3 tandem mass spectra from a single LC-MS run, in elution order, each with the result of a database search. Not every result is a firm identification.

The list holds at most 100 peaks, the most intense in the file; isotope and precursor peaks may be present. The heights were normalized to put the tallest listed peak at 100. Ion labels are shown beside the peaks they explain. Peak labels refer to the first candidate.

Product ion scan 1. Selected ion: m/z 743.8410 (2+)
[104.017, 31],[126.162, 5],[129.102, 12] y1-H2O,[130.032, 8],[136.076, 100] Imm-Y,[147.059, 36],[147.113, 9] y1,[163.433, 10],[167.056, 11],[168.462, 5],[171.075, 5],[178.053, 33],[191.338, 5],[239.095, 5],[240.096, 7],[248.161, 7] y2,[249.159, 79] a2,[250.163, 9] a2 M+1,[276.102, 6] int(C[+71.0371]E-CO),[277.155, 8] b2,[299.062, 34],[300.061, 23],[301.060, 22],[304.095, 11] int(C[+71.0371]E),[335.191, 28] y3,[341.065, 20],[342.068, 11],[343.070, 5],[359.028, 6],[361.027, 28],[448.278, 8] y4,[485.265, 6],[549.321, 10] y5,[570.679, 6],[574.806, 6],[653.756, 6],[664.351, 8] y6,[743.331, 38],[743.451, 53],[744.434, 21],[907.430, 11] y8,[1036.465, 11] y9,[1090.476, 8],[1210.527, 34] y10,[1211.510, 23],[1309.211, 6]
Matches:
  YIC[+71.0371]EN[+0.9840]QDTISTK | moderate
  YIC[+71.0371]ENQ[+0.9840]DTISTK | very low
Too few site-determining ions to place the modification firmly.

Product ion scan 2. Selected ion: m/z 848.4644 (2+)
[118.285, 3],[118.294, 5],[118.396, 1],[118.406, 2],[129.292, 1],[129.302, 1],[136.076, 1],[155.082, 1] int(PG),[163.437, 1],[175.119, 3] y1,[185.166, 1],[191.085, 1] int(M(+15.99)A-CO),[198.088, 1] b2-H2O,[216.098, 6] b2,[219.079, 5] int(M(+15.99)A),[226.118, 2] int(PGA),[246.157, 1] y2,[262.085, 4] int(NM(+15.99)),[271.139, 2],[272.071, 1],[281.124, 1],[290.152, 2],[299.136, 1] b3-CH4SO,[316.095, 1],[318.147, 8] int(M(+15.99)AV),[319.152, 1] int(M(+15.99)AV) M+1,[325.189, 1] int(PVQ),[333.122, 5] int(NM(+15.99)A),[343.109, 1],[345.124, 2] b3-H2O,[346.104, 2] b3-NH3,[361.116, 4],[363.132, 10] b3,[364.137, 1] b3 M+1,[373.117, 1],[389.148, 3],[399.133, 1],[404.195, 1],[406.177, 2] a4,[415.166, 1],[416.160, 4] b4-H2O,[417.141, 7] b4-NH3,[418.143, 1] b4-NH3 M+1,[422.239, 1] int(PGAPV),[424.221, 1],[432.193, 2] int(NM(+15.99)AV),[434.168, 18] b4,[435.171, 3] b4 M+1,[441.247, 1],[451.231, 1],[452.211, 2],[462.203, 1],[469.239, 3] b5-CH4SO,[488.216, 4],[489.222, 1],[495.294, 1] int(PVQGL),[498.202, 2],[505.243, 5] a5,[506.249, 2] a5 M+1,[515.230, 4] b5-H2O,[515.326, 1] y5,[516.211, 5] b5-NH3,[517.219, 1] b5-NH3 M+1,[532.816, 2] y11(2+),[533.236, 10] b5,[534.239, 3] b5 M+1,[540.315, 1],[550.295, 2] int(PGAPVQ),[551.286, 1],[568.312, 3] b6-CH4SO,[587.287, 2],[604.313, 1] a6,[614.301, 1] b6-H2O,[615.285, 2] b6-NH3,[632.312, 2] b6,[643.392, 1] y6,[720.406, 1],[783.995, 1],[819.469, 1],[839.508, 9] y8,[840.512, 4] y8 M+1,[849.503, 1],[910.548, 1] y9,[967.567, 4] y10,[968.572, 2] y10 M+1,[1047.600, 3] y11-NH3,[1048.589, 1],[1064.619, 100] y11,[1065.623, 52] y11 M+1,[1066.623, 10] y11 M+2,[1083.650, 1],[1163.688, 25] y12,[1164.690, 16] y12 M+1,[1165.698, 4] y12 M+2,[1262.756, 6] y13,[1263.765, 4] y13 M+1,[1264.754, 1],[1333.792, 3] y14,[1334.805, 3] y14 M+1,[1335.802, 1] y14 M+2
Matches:
  TNM(+15.99)AVVPGAPVQGLVAR | very high
Species: Sus scrofa

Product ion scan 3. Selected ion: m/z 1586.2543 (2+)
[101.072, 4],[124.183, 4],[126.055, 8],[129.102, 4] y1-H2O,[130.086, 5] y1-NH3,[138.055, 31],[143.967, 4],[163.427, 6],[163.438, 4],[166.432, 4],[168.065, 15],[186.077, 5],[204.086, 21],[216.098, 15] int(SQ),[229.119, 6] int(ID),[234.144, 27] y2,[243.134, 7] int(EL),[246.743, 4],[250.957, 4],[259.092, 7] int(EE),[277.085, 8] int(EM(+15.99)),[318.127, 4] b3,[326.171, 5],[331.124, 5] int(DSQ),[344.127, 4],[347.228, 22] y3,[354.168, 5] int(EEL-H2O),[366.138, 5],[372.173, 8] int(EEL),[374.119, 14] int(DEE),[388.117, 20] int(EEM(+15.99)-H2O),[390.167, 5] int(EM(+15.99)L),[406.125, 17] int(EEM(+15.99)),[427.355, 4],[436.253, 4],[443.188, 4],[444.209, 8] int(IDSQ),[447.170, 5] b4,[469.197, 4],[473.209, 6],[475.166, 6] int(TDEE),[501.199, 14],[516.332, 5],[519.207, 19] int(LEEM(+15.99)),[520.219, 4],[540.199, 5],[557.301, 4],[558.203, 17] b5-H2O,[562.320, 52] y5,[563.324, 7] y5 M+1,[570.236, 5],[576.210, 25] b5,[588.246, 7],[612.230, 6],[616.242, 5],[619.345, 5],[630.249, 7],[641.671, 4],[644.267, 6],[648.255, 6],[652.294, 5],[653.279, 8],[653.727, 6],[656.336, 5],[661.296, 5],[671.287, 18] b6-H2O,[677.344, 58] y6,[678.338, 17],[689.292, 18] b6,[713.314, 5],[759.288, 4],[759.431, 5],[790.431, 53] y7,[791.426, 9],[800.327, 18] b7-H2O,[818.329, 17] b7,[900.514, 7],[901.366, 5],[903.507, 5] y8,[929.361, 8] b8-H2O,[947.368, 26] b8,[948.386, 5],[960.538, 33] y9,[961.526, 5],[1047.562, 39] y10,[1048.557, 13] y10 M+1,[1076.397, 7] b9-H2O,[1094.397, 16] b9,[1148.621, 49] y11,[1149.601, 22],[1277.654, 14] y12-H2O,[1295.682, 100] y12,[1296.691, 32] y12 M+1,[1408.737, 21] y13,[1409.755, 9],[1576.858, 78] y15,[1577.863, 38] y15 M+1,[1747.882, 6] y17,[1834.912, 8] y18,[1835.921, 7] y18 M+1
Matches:
  TTDEELEEM(+15.99)LESGNPAIFTSGIIDSQISK via the M+1 peak | high

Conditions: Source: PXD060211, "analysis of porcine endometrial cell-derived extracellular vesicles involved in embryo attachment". Sample from Sus scrofa domesticus. Conditions of this sample: strain: primary endometrial cells; material: extracellular vesicles from cell culture medium; medium: DMEM without fetal bovine serum. The digesting enzyme was trypsin. Instrument for these spectra: Q Exactive.